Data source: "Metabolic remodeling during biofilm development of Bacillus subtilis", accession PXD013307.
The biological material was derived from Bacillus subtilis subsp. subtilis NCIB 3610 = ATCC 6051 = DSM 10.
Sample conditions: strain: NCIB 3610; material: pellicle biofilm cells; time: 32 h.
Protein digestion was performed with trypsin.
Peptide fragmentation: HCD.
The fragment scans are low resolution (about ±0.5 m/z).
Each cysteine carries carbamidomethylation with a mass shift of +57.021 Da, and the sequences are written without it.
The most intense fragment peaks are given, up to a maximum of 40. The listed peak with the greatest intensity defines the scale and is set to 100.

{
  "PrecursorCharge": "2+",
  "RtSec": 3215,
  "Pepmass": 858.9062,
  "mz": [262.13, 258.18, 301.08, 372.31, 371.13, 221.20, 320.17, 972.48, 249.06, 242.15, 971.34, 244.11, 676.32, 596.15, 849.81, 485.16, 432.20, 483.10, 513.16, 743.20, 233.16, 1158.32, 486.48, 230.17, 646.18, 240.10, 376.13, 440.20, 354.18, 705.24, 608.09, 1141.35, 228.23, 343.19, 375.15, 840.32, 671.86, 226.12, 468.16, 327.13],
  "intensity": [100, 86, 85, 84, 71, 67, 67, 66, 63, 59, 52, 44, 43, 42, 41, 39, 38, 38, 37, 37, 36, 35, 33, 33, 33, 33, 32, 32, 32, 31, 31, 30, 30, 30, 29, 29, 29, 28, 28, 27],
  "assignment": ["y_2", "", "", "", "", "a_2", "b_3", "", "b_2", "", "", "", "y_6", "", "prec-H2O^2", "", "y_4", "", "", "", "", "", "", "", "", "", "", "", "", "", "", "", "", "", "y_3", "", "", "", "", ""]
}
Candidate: TFAVCVTM[Oxidation]DMLGLDK
Assignment confidence: strong, 85%
Alternative assignments: TFAVCVTMDM[Oxidation]LGLDK (very weak, 5%)
The doubt is over which residue is modified.
Modifications: oxidation on M8; Calculated monoisotopic mass: 1715.7933 Da; Explained intensity: 25%; Backbone bonds with an ion: 6 of 14; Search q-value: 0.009; Protein match: Pulcherriminic acid synthase (cypX, O34926); Precursor neutral mass: 1715.798 Da; Residues the ladder does not order: T1-F2, V4-D9, M10-L11, D14-K15